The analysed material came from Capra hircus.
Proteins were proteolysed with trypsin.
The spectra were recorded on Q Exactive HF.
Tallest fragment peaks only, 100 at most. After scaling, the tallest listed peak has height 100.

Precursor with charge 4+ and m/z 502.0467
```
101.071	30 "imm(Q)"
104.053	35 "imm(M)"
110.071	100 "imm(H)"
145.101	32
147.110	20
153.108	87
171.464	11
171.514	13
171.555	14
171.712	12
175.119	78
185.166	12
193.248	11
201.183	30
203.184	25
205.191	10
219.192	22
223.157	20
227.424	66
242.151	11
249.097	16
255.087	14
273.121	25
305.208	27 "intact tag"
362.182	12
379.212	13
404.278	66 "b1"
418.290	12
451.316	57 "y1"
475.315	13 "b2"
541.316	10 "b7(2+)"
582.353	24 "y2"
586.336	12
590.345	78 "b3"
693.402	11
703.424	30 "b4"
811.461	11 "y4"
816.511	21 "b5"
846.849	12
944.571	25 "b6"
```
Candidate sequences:
1. [iTRAQ8plex]-VADLLQHITQMK[iTRAQ8plex] - near certain
Modified residues: an iTRAQ 8-plex tag on the N-terminus and an iTRAQ 8-plex tag on K12; Elemental formula: C75[13C]14H153N23[15N]2O24S; Calculated mass: 2004.1651 Da; Precursor mass error: -3.7 ppm; Explained intensity: 47%; Backbone bonds with an ion: 10 of 11; Stretches of unproven order: T9-Q10